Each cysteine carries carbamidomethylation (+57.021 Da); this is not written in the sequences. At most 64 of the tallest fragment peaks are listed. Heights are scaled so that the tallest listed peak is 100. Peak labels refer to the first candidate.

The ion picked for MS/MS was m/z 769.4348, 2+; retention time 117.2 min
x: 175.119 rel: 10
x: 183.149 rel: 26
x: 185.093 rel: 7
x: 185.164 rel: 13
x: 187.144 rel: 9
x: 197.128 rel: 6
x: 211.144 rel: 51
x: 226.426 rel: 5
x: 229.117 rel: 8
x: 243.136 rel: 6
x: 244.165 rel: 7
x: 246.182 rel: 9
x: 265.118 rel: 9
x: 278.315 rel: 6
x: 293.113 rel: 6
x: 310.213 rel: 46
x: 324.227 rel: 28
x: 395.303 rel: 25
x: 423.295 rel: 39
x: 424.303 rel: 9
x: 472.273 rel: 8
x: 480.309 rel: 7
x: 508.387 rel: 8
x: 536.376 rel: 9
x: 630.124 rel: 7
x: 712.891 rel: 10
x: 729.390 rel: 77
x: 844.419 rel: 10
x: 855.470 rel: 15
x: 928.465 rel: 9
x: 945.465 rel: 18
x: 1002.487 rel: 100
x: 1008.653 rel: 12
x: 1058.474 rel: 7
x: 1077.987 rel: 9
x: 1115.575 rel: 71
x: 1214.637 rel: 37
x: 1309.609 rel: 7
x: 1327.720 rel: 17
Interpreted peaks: 175.119 (y1 +R), 729.390 (y6), 844.419 (y7 +D), 945.465 (y8 +T), 1002.487 (y9 +G), 1115.575 (y10 +L), 1214.637 (y11 +V), 1327.720 (y12 +I), 712.891 (y13++ +P), 211.144 (b2 +LP), 324.227 (b3 +I), 423.295 (b4 +V), 536.376 (b5 +L), 183.149 (a2), 395.303 (a4), 508.387 (a5), 310.213 (PIV internal)
Shortlist:
#1 LPIVLGTDPENTIR (firm)
Mods: none
Precursor mass error: +2.5 ppm
Bonds covered: 9 of 13

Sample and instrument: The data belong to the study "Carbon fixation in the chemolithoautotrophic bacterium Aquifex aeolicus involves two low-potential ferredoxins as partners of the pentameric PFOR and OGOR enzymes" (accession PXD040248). Taxonomy: Aquifex aeolicus. Sample details: strain: VF5; material: cells; medium: SME mineral medium with H2/CO2 and thiosulfate; time: late exponential phase; extract: soluble fraction. Cleavage enzyme: trypsin. Measured on Q Exactive (HCD).